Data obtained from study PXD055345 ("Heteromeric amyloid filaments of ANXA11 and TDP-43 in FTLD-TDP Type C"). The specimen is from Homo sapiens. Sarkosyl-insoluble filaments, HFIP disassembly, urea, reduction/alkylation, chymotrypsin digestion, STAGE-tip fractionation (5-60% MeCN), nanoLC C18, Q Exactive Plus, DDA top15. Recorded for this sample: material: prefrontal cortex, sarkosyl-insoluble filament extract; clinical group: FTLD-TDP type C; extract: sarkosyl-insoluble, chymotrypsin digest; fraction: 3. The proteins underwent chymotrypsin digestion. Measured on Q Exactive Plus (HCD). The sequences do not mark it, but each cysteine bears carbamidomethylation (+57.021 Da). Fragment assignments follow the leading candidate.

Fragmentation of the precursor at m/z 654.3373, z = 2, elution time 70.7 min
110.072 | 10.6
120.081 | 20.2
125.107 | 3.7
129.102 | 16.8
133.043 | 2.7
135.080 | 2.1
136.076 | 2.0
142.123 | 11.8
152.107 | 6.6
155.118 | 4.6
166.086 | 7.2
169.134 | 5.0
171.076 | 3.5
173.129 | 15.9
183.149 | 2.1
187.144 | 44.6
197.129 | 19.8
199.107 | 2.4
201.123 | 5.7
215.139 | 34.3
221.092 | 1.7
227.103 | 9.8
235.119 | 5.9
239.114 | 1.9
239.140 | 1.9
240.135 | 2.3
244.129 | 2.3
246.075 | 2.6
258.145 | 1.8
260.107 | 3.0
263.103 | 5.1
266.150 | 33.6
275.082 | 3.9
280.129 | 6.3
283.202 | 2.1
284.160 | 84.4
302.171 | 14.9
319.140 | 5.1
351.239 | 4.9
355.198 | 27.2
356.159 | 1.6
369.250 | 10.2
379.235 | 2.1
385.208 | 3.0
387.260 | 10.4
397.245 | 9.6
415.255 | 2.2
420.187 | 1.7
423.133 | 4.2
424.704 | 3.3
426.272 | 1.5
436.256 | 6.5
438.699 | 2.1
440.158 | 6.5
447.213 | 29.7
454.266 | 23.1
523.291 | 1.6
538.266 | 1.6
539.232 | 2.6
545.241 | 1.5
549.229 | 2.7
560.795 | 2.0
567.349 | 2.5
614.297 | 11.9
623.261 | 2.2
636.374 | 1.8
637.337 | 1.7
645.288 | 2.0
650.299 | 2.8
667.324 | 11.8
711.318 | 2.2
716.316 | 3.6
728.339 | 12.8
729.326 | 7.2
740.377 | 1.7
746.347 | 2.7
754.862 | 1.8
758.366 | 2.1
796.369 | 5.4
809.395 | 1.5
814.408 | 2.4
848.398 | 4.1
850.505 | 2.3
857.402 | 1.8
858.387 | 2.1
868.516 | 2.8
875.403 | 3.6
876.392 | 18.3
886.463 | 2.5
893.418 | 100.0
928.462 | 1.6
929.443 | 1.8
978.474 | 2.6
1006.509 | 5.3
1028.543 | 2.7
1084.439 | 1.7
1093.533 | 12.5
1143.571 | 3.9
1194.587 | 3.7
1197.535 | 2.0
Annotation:
| m/z | ion |
|---|---|
| 893.42 | y_7 |
| 284.16 | b_3-H2O |
| 187.14 | a_2 |
| 215.14 | b_2 |
| 447.21 | y_7^2+ |
| 355.20 | PEK internal |
| 454.27 | PEKV internal |
| 120.08 | imm(F) |
| 197.13 | b_2-H2O |
| 876.39 | y_7-NH3 |
| 173.13 | SL-CO internal |
| 302.17 | b_3 |
| 728.34 | PEKVCN internal |
| 1093.53 | y_9 |
| 614.30 | PEKVC internal |
| 667.32 | y_5 |
| 387.26 | a_4 |
| 227.10 | PE internal |
| 397.25 | b_4-H2O |
| 166.09 | y_1 |
| 440.16 | y_3 |
| 280.13 | y_2 |
| 201.12 | SL internal |
| 796.37 | y_6 |
| 1006.51 | y_8 |
| 263.10 | y_2-NH3 |
| 423.13 | y_3-NH3 |
| 275.08 | CN internal |
| 1194.59 | y_10 |
| 875.40 | y_7-H2O |
| 260.11 | VC internal |
| 650.30 | y_5-NH3 |
| 868.52 | b_8 |
| 1028.54 | b_9 |
| 133.04 | imm(C(cam)) |
| 539.23 | y_4 |
| 199.11 | PE-CO internal |
| 850.51 | b_8-H2O |
| 240.14 | EK-H2O internal |
| 415.26 | b_4 |
| 438.70 | y_7-NH3^2+ |
| 258.15 | EK internal |
| 538.27 | y_9-H2O^2+ |
Top hit: LTSLPEKVCNF 0.99
Mass error: +0.7 ppm; Backbone bonds with an ion: 10 of 10; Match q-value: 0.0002; Protein: 3-hydroxyacyl-CoA dehydrogenase type-2 (HSD17B10, Q99714); Precursor neutral mass: 1306.660 Da